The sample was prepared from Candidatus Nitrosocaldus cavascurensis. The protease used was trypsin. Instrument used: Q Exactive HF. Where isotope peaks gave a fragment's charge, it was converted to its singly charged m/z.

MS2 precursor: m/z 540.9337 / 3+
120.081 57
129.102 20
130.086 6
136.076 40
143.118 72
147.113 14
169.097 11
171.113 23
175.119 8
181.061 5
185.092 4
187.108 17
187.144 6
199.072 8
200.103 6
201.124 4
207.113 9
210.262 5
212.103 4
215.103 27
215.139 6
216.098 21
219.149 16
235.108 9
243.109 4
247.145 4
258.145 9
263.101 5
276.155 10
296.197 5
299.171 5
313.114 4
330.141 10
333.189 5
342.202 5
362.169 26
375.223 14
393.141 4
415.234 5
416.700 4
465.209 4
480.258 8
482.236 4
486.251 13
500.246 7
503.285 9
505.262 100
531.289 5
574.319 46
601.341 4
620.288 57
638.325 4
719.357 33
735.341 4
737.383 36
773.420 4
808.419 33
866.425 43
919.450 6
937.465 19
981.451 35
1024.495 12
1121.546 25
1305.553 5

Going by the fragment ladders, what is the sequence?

The 3+ precursor ion, m/z 540.9337, has neutral mass 1619.779 Da.

y ladder from the C-terminus, baseline water + proton = 19.018:
y1 147.113: +128.095 = K
y2 276.155: +129.042 = E
y3 375.223: +99.068 = V
y4 503.285: +128.062 = Q
y5 574.319: +71.034 = A
y6 737.383: +163.064 = Y
y7 808.419: +71.036 = A
y8 937.465: +129.046 = E
y9 1024.495: +87.030 = S
y10 1121.546: +97.051 = P
How far from the last y ion to MH+? 499.24 = a gap, not read here

Stepping through the b ions from the N-terminus, beginning from a proton (1.007):
b2 171.113: +170.106 = a gap (could be A + V, or G + L/I, in either order)
b3 258.145: +87.032 = S
b5 500.246: +242.101 = a gap (could be N + Q, in either order)

These steps get as far as (170.106 Da)S(242.101 Da)PSEAYAQVEK, leaving the gaps open.

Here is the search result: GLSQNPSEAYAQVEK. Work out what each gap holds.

170.106 = GL (calculated 170.106)
242.101 = QN (calculated 242.102)
The peptide's calculated mass is 1619.779 Da.

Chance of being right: 99%
Matched peaks:
y1-H2O	129.102
y1-NH3	130.086
imm(Y)	136.076
a2	143.118
y1	147.113
b2	171.113
b3	258.145
y2	276.155
int(AQV)	299.171
int(SQN)	330.141
y3	375.223
b5-H2O	482.236
y4-NH3	486.251
b5	500.246
y4	503.285
y5	574.319
y6	737.383
y7	808.419
y8-H2O	919.450
y8	937.465
y9	1024.495
y10	1121.546